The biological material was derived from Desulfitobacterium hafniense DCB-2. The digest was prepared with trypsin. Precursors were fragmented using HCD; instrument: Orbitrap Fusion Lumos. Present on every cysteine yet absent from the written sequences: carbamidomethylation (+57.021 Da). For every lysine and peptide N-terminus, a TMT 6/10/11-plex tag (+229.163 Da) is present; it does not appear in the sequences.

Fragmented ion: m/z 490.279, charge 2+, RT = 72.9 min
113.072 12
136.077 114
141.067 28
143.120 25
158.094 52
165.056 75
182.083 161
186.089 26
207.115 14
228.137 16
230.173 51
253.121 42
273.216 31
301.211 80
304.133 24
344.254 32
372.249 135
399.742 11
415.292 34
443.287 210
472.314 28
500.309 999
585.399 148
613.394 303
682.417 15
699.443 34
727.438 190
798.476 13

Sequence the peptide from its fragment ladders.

Precursor m/z 490.279, charge 2+, neutral mass 978.543 Da.

Start at 1.007 (a proton) and follow the b series from the N-terminus:
b1 301.211: +300.204 = A with the terminal +229.16
b2 372.249: +71.038 = A
b3 443.287: +71.038 = A
b4 500.309: +57.022 = G
b5 613.394: +113.085 = L/I
b6 727.438: +114.044 = N
b7 798.476: +71.038 = A
Gap between the last b ion and the whole peptide (MH+, less water): 163.06 = Y

The matching peptide is AAAGINAY; 978.534 Da is its calculated mass. Caveat: nothing in these steps tells L from I.

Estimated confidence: secure, 99%
Annotation: immonium Y at 136.077 | internal-NA-CO at 158.094 | y1 at 182.083 | internal-NA at 186.089 | internal-IN at 228.137 | cleaved tag at 230.173 | y2 at 253.121 | a1 at 273.216 | b1 at 301.211 | a2 at 344.254 | b2 at 372.249 | a3 at 415.292 | b3 at 443.287 | a4 at 472.314 | b4 at 500.309 | a5 at 585.399 | b5 at 613.394 | a6 at 699.443 | b6 at 727.438 | b7 at 798.476